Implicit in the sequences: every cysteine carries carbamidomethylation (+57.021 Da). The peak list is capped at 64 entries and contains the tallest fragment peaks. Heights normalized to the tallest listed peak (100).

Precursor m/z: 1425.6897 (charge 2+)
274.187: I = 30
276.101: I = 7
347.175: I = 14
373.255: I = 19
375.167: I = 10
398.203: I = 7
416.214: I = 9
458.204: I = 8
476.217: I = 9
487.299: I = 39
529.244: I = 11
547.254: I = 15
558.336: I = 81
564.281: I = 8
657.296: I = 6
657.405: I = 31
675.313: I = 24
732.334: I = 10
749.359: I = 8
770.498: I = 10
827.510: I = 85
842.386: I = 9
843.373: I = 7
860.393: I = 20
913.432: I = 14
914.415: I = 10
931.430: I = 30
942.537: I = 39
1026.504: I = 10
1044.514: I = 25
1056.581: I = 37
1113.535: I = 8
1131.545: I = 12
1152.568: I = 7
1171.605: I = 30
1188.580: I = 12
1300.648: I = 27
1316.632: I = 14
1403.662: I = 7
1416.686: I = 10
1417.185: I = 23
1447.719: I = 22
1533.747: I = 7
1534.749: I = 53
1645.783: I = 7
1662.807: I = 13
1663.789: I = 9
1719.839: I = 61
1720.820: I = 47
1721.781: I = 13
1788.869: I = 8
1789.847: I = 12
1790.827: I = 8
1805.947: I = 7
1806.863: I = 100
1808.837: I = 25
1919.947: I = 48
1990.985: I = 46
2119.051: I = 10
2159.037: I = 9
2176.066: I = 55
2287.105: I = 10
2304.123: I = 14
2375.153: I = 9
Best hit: MSGVTAQGQALSGQSFEDNN[+0.9840]GLVANVVR 95%
Formula: C118H192N36O44S
Monoisotopic mass: 2849.3614 Da
Precursor error: +1.2 ppm
Explained intensity: 85%
What each peak is:
274.19,y2
373.26,y3
487.30,y4
558.34,y5
657.41,y6
827.51,y8
942.54,y9
1056.58,y10
1171.61,y11
1300.65,y12
1447.72,y13
1534.75,y14
1662.81,y15
1719.84,y16
1806.86,y17
1919.95,y18
1990.99,y19
2119.05,y20
2176.07,y21
2304.12,y22
1152.57,y22^2+
2375.15,y23
276.10,b3
375.17,b4
476.22,b5
547.25,b6
675.31,b7
732.33,b8
860.39,b9
931.43,b10
1044.51,b11
1131.55,b12
1316.63,b14
1403.66,b15
1645.78,y15-17
1789.85,y17-17
2159.04,y21-17
2287.11,y22-17
458.20,b5-18
529.24,b6-18
657.30,b7-18
842.39,b9-18
843.37,b9-17
1026.50,b11-18
1113.54,b12-18
347.18,a4
1416.69,prec-18^2+
1417.19,prec-17^2+

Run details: Species: Myxococcus xanthus. Sample conditions: material: cells; treatment: biotin 100 µM and cephalexin 35 µg/ml; time: 4 h; medium: 1% CTT liquid medium; extract: streptavidin enrichment of biotinylated proteins, on-bead tryptic digest. Digestion was done with trypsin. Data were collected with HCD fragmentation on Orbitrap Exploris 480.